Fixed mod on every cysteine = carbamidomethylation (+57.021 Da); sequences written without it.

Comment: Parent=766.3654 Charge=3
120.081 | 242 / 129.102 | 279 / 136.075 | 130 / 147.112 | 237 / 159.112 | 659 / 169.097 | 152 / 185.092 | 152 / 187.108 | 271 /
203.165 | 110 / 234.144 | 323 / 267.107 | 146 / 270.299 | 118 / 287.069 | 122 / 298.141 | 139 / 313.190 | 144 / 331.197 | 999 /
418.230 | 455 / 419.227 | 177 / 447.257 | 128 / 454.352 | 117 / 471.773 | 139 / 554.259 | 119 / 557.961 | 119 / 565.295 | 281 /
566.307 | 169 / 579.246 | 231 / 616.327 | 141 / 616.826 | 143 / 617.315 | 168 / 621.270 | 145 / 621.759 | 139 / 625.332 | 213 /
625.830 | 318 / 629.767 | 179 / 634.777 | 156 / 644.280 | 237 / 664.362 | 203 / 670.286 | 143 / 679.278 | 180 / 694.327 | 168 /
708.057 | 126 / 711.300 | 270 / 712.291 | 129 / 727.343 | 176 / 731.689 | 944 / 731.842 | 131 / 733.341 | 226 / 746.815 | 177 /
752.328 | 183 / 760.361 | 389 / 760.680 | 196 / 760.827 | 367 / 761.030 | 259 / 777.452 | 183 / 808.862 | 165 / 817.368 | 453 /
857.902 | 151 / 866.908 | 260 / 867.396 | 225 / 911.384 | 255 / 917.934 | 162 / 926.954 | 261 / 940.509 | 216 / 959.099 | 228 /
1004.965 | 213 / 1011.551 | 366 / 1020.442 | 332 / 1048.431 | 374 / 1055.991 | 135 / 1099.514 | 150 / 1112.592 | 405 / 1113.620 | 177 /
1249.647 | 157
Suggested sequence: VSEEHEEAHHTAYLVFSPSK
Certainty: 0.99
PTMs: none
Theoretical neutral mass: 2296.0760 Da
Precursor error: -0.7 ppm
Intensity explained: 66%
Bond coverage: 16 of 19
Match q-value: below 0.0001
Source protein: Alpha-2-macroglobulin (A2M, P01023)
Residues: 437-456
Measured neutral mass: 2296.074 Da
Specificity: one end was not made by the enzyme
Stretches of unproven order: H5-E6, E7-A8
Fragment assignments:
- y1 +K, 147.112
- y2 +S, 234.144
- y3 +P, 331.197
- y4 +S, 418.230
- y5 +F, 565.295
- y6 +V, 664.362
- y7 +L, 777.452
- y8 +Y, 940.509
- y9 +A, 1011.551
- y10 +T, 1112.592
- y11 +H, 1249.647
- y11^2, 625.332
- y16^2, 926.954
- y18^2 +EE, 1055.991
- y19^2 +S, 1099.514
- y19^3, 733.341
- b2 +VS, 187.108
- b6, 711.300
- b8 +EA, 911.384
- b9 +H, 1048.431
- b13^2, 760.827
- b14^2 +L, 817.368
- b15^2 +V, 866.908
- y1-H2O, 129.102
- y3-H2O, 313.190
- y11-H2O^2, 616.327
- y11-NH3^2, 616.826
- y16-H2O^2, 917.934
- b2-H2O, 169.097
- b3-H2O, 298.141
- b11-H2O^2, 634.777
- b12-H2O^2, 670.286
- b15-H2O^2, 857.902
- a2, 159.112
- a9, 1020.442
- prec-H2O^3, 760.361
- prec-NH3^3, 760.680
- SP internal, 185.092
- EH internal, 267.107
- AYLV internal, 447.257
- imm F, 120.081
- imm Y, 136.075
- y11^2 M+1, 625.830

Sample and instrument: The specimen is from Homo sapiens. Experimental condition: material: L-PRF conditioned medium; extract: conditioned medium, 3 kDa ultrafiltration. Enzymatic digestion was performed using trypsin. Acquired on LTQ Orbitrap Elite with HCD.